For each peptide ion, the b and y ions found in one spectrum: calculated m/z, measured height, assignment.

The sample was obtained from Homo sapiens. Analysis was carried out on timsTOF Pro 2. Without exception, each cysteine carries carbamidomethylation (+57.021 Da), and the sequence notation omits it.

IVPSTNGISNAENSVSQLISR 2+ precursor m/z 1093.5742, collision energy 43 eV
375.2350(566) y3
782.4407(666) b8
869.4727(999) b9
1132.5957(466) y10
1404.7078(982) y13

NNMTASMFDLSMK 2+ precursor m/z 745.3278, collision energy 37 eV
278.1533(999) y2
360.1336(718) b3
365.1853(926) y3
461.1813(926) b4
478.2694(270) y4
593.2963(656) y5
740.3647(458) y6
871.4052(385) y7
958.4373(531) y8
1029.4744(219) y9
1130.5221(448) y10
1261.5625(395) y11

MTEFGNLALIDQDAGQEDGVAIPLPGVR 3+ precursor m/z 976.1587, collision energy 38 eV
319.7029(289) y6++
428.2616(427) y4
509.2065(183) b4
541.3456(74) y5
566.2279(180) b5
638.3984(999) y6
680.2708(183) b6
751.4825(370) y7
793.3549(96) b7
822.5196(218) y8
861.4445(228) y17++
864.3920(129) b8
918.9579(190) y18++
921.5880(164) y9
975.5000(177) y19++
977.4761(170) b9
978.6095(119) y10
1032.0420(225) y20++
1090.5602(103) b10
1093.6365(35) y11
1222.6790(119) y12
1407.7590(74) y14
1478.7961(225) y15

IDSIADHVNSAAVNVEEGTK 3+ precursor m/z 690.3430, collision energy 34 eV
305.1819(730) y3
316.1503(348) b3
434.2245(930) y4
562.2725(400) b11++
563.2672(704) y5
662.3356(999) y6
704.3468(895) b14++
752.3574(400) b7
776.3785(973) y7
820.8973(460) y16++
875.4469(165) y8
877.4394(617) y17++
920.9554(625) y18++
946.4840(469) y9
978.4689(478) y19++
1017.5211(261) y10
1104.5531(252) y11
1123.5378(400) b11
1194.5750(200) b12
1218.5961(226) y12
1454.7234(391) y14

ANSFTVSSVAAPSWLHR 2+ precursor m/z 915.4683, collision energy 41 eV
273.1194(439) b3
312.1779(999) y2
521.2354(201) b5
620.3038(532) b6
698.3733(367) y5
707.3359(266) b7
795.4260(855) y6
866.4631(323) y7
893.4363(323) b9
937.5002(359) y8
1035.5105(503) b11
1036.5687(280) y9
1210.6327(560) y11
1309.7012(381) y12

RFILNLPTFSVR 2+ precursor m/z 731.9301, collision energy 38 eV
530.3449(386) b4
644.3879(773) b5
706.3882(999) y6
757.4719(653) b6
819.4723(613) y7
933.5153(333) y8
955.5724(360) b8
1046.5994(533) y9
1189.6729(706) b10
1288.7412(320) b11
1306.7518(506) y11

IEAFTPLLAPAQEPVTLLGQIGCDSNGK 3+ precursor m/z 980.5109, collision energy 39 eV
243.1339(520) b2
314.1711(243) b3
405.2092(663) y4
520.2361(411) y5
562.2872(991) b5
574.7719(789) y11++
680.2668(168) y6
681.8377(529) y13++
737.2883(487) y7
772.4240(378) b7
844.4196(613) y16++
850.3723(395) y8
885.5081(193) b8
956.5452(453) b9
978.4309(453) y9
992.4938(881) y19++
1028.0125(311) y20++
1035.4524(285) y10
1053.5979(529) b10
1124.6350(403) b11
1148.5365(160) y11
1189.6228(999) y23++
1252.6936(386) b12
1261.6205(369) y12
1313.6809(168) y25++
1362.6682(655) y13
1381.7362(193) b13

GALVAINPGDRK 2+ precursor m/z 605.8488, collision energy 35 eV
242.1499(519) b3
303.2139(451) y2
341.2183(251) b4
412.2554(285) b5
475.2623(331) y4
572.3151(228) y5
686.3580(548) y6
736.4352(263) b8
793.4567(285) b9
799.4421(999) y7
870.4792(285) y8
969.5476(291) y9